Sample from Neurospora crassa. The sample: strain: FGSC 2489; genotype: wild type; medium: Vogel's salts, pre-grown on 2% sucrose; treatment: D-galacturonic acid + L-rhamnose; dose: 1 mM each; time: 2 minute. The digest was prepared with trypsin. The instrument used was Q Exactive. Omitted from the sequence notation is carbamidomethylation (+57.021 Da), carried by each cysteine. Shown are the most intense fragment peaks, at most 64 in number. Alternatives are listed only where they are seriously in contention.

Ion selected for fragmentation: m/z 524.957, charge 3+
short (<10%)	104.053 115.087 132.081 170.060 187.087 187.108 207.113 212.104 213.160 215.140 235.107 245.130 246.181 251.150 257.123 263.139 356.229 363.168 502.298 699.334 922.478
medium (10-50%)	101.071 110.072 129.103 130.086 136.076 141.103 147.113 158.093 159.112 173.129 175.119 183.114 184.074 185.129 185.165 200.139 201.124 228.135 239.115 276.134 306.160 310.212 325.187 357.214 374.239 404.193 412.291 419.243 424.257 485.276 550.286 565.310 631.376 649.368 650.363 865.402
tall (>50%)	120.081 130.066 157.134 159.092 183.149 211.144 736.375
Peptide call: INPLVNWSFQQVK
Reliability: 0.99
Close rivals: nothing close
Backbone bonds with an ion: 8 of 12 | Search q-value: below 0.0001 | From protein: phosphoadenylyl-sulfate reductase (thioredoxin) (NCU02005, Q7SFM7) | Species: Neurospora crassa | Precursor neutral mass: 1571.849 Da
Ions assigned: 101.071 immonium Q, 120.081 immonium F, 129.103 y1-H2O, 130.086 y1-NH3, 147.113 y1, 159.092 immonium W, 200.139 a2, 228.135 b2, 246.181 y2, 310.212 internal PLV, 325.187 b3, 356.229 y3-H2O, 357.214 y3-NH3, 363.168 internal SFQ, 374.239 y3, 404.193 internal FQQ, 424.257 internal NPLV, 485.276 y4-NH3, 502.298 y4, 649.368 y5, 922.478 y7